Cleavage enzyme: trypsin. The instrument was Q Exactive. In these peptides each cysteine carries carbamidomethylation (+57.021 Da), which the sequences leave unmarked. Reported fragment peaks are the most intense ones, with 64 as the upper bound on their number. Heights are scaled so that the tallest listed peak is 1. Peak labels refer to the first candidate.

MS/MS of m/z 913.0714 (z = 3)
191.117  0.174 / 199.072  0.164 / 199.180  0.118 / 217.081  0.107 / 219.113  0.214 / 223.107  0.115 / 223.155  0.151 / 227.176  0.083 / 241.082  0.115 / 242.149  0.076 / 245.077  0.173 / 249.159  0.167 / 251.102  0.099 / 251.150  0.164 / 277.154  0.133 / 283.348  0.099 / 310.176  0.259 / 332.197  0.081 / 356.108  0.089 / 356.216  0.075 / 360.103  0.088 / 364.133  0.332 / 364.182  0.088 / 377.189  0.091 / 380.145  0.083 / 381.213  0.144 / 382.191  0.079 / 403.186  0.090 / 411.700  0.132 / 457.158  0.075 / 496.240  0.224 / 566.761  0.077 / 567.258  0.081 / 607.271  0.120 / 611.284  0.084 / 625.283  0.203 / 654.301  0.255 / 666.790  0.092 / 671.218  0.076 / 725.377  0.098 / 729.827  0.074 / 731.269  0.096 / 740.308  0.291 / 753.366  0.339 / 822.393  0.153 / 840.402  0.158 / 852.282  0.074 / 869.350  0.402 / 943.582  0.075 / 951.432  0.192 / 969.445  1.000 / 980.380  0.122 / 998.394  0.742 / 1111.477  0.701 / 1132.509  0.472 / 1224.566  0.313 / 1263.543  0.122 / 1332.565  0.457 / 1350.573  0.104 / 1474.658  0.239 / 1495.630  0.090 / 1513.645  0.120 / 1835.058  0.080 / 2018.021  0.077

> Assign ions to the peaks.
| m/z | ion |
|---|---|
| 310.176 | y2 +YK |
| 381.213 | y3 +A |
| 496.240 | y4 +D |
| 625.283 | y5 +E |
| 740.308 | y6 +D |
| 869.350 | y7 +E |
| 998.394 | y8 +E |
| 1111.477 | y9 +L |
| 1224.566 | y10 +L |
| 1474.658 | y12 +SY |
| 251.150 | b2 +HI |
| 382.191 | b3 +M |
| 654.301 | b6 +GTN |
| 753.366 | b7 +V |
| 377.189 | b7^2 |
| 840.402 | b8 +S |
| 969.445 | b9 +E |
| 1132.509 | b10 +Y |
| 566.761 | b10^2 |
| 1263.543 | b11 +M |
| 1350.573 | b12 +S |
| 1513.645 | b13 +Y |
| 607.271 | y5-18 |
| 980.380 | y8-18 |
| 364.182 | b3-18 |
| 822.393 | b8-18 |
| 411.700 | b8-18^2 |
| 951.432 | b9-18 |
| 1332.565 | b12-18 |
| 666.790 | b12-18^2 |
| 1495.630 | b13-18 |
| 223.155 | a2 |
| 725.377 | a7 |
| 199.072 | int. SE-18 |
| 199.180 | int. LL-28 |
| 217.081 | int. SE |
| 223.107 | int. SY-28 |
| 227.176 | int. LL |
| 245.077 | int. ED |
| 249.159 | int. YL-28 |
| 251.102 | int. SY |
| 277.154 | int. YL |
| 356.216 | int. LLE |
| 360.103 | int. DED |
| 380.145 | int. SEY |
| 567.258 | b10^2 13C |

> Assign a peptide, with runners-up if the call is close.
HIMGTNVSEYMSYLLEEDEDAYK
Confidence: very high

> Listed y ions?
y2, y3, y4, y5, y6, y7, y8, y9, y10 and y12.

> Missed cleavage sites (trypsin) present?
No missed sites.

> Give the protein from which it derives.
Large ribosomal subunit protein uL18 (LOC127350220, A0A8C4EIU4), residues 213 to 235; the same sequence is also encoded elsewhere (other genes: 1).

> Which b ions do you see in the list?
b2, b3, b6, b7, b8, b9, b10, b11, b12 and b13.